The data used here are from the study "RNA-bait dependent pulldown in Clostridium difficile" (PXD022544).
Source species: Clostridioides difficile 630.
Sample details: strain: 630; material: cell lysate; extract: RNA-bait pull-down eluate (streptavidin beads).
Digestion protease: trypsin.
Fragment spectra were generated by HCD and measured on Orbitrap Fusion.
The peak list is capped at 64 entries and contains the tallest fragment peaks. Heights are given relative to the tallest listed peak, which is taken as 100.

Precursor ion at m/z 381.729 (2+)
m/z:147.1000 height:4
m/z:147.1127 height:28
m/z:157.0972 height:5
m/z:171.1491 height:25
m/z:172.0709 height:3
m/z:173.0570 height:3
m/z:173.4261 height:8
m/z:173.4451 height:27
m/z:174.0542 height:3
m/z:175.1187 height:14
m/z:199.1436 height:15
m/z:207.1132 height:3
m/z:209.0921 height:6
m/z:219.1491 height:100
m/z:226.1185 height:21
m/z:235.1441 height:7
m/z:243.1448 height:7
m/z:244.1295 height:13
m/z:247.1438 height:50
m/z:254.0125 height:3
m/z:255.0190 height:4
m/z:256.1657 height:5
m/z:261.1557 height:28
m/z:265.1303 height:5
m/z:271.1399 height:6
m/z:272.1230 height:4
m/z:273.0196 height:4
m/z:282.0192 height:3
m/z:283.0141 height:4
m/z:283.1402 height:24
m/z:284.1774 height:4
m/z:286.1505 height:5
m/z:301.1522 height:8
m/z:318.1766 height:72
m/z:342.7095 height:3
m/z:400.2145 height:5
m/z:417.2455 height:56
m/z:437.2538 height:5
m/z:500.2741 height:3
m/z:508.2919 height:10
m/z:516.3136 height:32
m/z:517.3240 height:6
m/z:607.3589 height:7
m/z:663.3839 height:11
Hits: {"VFVVGNK": "99%"}
Mods: none | Elemental formula: C36H59N9O9 | Intensity explained: 71% | Bond coverage: 6 of 6 | Source protein: Bifunctional carbon monoxide dehydrogenase/acetyl-CoA synthase, accessory protein (CD630_07170, Q189R3) | Protein positions: 190-196 | Protein's organism: Clostridioides difficile | Observed mass: 761.443 Da | Residues whose order the peaks leave open: none
Fragment ions:
m/z:147.1000 height:4 ann:?
m/z:147.1127 height:28 ann:y1+
m/z:157.0972 height:5 ann:internal VG
m/z:171.1491 height:25 ann:internal VV-CO
m/z:172.0709 height:3 ann:internal GN
m/z:173.0570 height:3 ann:?
m/z:173.4261 height:8 ann:?
m/z:173.4451 height:27 ann:?
m/z:174.0542 height:3 ann:?
m/z:175.1187 height:14 ann:?
m/z:199.1436 height:15 ann:internal VV
m/z:207.1132 height:3 ann:?
m/z:209.0921 height:6 ann:?
m/z:219.1491 height:100 ann:a2+
m/z:226.1185 height:21 ann:?
m/z:235.1441 height:7 ann:?
m/z:243.1448 height:7 ann:y2-H2O+
m/z:244.1295 height:13 ann:y2-NH3+
m/z:247.1438 height:50 ann:b2+
m/z:254.0125 height:3 ann:?
m/z:255.0190 height:4 ann:?
m/z:256.1657 height:5 ann:internal VVG
m/z:261.1557 height:28 ann:y2+
m/z:265.1303 height:5 ann:?
m/z:271.1399 height:6 ann:internal VGN
m/z:272.1230 height:4 ann:?
m/z:273.0196 height:4 ann:?
m/z:282.0192 height:3 ann:?
m/z:283.0141 height:4 ann:?
m/z:283.1402 height:24 ann:?
m/z:284.1774 height:4 ann:?
m/z:286.1505 height:5 ann:?
m/z:301.1522 height:8 ann:y3-NH3+
m/z:318.1766 height:72 ann:y3+
m/z:342.7095 height:3 ann:?
m/z:400.2145 height:5 ann:y4-NH3+
m/z:417.2455 height:56 ann:y4+
m/z:437.2538 height:5 ann:?
m/z:500.2741 height:3 ann:?
m/z:508.2919 height:10 ann:?
m/z:516.3136 height:32 ann:y5+
m/z:517.3240 height:6 ann:?
m/z:607.3589 height:7 ann:?
m/z:663.3839 height:11 ann:y6+